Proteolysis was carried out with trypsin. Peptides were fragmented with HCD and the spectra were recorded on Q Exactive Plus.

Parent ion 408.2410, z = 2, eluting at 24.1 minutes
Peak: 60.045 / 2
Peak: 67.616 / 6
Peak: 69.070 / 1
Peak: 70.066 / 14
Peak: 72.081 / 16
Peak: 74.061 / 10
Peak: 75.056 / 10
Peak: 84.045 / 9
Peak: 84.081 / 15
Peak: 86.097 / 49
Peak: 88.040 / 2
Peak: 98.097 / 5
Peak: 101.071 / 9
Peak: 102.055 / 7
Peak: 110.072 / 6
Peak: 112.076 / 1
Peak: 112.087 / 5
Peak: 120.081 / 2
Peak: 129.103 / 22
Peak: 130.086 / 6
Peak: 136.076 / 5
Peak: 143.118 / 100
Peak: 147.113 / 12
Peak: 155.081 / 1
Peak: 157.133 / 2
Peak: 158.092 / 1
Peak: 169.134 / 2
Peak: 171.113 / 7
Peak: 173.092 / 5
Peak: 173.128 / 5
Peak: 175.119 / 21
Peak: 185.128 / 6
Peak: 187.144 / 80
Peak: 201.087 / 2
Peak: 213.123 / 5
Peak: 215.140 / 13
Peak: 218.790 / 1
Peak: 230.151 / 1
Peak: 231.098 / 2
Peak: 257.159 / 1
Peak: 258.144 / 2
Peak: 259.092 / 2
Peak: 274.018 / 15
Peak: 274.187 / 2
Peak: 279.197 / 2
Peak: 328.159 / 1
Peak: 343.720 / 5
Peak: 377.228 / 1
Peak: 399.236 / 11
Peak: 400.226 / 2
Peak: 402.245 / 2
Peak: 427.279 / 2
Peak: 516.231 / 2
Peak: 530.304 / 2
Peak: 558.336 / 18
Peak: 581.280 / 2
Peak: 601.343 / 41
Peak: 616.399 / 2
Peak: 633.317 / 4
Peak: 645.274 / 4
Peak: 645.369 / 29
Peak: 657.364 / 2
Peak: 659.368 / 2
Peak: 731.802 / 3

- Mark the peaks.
  74.061 -> a1 | 84.045 -> imm Q-NH3 | 86.097 -> imm L/I | 101.071 -> imm Q | 112.087 -> imm R-NH3 | 158.092 -> y1-NH3 | 175.119 -> y1 | 187.144 -> a2 | 215.140 -> b2 | 399.236 -> precursor-H2O 2+ | 402.245 -> y3 | 530.304 -> y4 | 601.343 -> y5

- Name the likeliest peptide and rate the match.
  TLAQNIR
Posterior probability: 0.90